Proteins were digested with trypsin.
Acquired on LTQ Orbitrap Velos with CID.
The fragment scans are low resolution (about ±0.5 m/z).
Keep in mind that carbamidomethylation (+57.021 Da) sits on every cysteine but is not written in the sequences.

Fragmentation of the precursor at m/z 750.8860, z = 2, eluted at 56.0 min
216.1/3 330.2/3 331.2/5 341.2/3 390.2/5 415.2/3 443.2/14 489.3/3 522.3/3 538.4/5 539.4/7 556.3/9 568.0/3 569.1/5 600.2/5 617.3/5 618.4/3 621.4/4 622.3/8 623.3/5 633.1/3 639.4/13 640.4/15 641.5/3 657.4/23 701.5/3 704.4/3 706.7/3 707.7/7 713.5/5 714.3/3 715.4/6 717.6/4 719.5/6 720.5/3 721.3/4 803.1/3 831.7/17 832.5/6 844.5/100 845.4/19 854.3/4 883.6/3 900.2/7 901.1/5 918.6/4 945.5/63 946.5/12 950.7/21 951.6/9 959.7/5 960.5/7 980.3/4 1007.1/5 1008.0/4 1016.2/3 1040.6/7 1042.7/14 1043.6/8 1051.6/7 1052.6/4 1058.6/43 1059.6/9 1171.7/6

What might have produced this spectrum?
NTNILTPEEVSQR (0.99)

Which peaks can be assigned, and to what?
390.2 y3; 489.3 y4; 844.5 y7; 945.5 y8; 1058.6 y9; 1171.7 y10; 216.1 b2; 330.2 b3; 443.2 b4; 556.3 b5; 657.4 b6; 883.6 b8; 600.2 y5-H2O; 1040.6 y9-H2O; 538.4 b5-H2O; 539.4 b5-NH3; 639.4 b6-H2O; 640.4 b6-NH3; 415.2 a4; 641.5 b6-NH3 isotope; 845.4 y7 isotope; 946.5 y8 isotope; 1059.6 y9 isotope